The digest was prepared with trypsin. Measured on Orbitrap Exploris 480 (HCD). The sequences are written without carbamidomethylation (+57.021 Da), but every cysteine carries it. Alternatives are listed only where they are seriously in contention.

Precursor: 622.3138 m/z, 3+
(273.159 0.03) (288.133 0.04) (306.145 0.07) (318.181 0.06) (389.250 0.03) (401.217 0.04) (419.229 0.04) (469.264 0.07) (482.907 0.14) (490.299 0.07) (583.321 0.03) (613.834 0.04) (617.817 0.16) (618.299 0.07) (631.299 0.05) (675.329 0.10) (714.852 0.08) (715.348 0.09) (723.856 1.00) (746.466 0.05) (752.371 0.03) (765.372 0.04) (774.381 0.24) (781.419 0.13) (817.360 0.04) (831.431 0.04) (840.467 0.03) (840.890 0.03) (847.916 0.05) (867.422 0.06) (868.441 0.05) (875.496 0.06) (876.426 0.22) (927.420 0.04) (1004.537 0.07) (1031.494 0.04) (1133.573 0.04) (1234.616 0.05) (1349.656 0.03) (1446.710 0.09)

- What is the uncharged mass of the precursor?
  That works out to 1863.920 Da: (m/z − 1.00728) × 3.

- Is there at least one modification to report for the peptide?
  Modifications to report: none.

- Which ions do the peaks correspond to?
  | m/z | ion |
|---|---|
| 389.250 | y(3) |
| 490.299 | y(4) |
| 875.496 | y(7) |
| 1004.537 | y(8) |
| 1133.573 | y(9) |
| 1234.616 | y(10) |
| 617.817 | y(10)^2 |
| 1349.656 | y(11) |
| 675.329 | y(11)^2 |
| 1446.710 | y(12) |
| 723.856 | y(12)^2 |
| 774.381 | y(13)^2 |
| 847.916 | y(14)^2 |
| 876.426 | y(15)^2 |
| 318.181 | b(3) |
| 419.229 | b(4) |
| 714.852 | y(12)-18^2 |
| 715.348 | y(12)-17^2 |
| 765.372 | y(13)-18^2 |
| 867.422 | y(15)-18^2 |
| 401.217 | b(4)-18 |
| 288.133 | int(GFT-18) |
| 306.145 | int(GFT) |

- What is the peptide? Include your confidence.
  IGFTPDTEEEQKTTLR 99%

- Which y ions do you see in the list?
  y3, y4, y7, y8, y9, y10, y11, y12, y13, y14 and y15.

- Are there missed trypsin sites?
  The peptide has 1, after K12.

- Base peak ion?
  That peak, m/z 723.856, is y(12)^2: the last 12 residues (PDTEEEQKTTLR), charge 2+.

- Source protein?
  Lipoprotein (MXAN_7039, Q1CWS1), residues 366 to 381.